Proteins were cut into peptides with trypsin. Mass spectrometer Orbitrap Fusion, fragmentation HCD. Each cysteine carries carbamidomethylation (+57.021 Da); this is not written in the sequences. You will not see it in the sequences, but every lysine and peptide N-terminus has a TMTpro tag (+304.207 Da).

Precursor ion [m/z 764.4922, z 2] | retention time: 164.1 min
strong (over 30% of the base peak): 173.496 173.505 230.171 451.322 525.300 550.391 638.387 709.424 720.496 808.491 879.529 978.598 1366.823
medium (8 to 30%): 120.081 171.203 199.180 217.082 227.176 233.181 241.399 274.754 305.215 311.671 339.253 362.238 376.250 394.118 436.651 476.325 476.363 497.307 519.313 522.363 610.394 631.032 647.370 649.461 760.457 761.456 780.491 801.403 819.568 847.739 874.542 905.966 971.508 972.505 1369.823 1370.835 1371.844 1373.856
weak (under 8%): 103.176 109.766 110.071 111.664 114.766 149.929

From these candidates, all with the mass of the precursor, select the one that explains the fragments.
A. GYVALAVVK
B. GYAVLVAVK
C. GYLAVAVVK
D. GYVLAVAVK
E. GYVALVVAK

Candidate C.

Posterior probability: 0.99
Identified fragments: 451.322: y1, 879.529: b6, 709.424: b4, 808.491: b5, 550.391: y2, 638.387: b3, 978.598: b7, 720.496: y4, 525.300: b2, 305.215: whole tag, 649.461: y3, 819.568: y5, 362.238: b1, 497.307: a2, 610.394: a3